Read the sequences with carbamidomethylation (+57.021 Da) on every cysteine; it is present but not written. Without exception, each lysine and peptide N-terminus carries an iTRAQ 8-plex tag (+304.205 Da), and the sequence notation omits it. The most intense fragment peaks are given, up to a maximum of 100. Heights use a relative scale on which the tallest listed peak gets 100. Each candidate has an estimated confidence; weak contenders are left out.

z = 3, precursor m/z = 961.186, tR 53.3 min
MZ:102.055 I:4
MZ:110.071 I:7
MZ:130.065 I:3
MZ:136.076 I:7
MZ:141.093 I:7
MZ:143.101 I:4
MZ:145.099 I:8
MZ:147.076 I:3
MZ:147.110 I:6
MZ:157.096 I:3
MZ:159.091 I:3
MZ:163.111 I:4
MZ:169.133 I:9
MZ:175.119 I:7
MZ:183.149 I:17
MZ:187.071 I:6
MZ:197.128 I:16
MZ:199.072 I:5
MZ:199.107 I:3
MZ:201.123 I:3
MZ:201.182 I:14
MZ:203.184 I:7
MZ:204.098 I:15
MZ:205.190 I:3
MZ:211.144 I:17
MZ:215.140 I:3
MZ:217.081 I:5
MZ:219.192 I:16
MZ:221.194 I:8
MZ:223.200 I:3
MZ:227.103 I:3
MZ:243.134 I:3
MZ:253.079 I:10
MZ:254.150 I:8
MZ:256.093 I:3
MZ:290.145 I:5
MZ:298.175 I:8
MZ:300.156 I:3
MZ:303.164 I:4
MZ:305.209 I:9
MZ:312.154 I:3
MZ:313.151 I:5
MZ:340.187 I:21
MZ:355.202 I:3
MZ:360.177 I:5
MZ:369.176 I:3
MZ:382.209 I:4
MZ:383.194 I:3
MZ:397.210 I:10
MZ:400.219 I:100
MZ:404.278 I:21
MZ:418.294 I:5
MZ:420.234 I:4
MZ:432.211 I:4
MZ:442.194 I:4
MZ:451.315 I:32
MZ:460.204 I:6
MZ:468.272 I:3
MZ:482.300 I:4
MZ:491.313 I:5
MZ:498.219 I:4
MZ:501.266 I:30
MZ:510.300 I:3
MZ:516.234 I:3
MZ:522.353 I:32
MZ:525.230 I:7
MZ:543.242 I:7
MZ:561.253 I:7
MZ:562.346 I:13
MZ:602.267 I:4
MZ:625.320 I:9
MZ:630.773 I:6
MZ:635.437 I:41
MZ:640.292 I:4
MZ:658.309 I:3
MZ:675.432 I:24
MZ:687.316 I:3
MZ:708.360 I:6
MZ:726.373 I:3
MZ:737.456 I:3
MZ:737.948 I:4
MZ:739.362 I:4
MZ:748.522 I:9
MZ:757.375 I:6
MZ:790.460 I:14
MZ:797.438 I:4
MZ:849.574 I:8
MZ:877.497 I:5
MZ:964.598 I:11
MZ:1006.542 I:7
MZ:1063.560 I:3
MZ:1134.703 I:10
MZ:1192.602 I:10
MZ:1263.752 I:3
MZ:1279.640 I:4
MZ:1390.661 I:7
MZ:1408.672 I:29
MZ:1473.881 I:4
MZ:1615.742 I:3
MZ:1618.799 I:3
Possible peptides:
1) VSAIN[Deamidated]SEGESEPLEGLDTIIAK	high
Formula: C111[13C]14H209N29[15N]2O45 | Cleavages seen: 19 of 21 | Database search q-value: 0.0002 | From protein: Projectin (C7M84_009914, A0A423T5F8) | Measured neutral mass: 2880.536 Da | Stretches of unproven order: P12-L13, G15-L16
Explained peaks:
102.055 imm. E
300.156 internal AIN[Deamidated]
340.187 internal EPL
397.210 internal PLEG
404.278 b1
451.315 y1
491.313 b2
522.353 y2
562.346 b3
625.320 internal PLEGLD
635.437 y3
675.432 b4
737.456 y11²⁺
748.522 y4
790.460 b5
849.574 y5
877.497 b6
964.598 y6
1006.542 b7
1063.560 b8
1134.703 y8
1192.602 b9
1263.752 y9
1279.640 b10
1390.661 b11-H2O
1408.672 b11
1473.881 y11
1618.799 b13

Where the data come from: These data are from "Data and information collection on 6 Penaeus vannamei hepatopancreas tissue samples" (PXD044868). In terms of species, the sample is from Penaeus vannamei. The sample: material: hepatopancreas; treatment: white spot syndrome virus infection; time: 12 h post infection. The proteins had been digested by trypsin. MS/MS acquired on Q Exactive HF.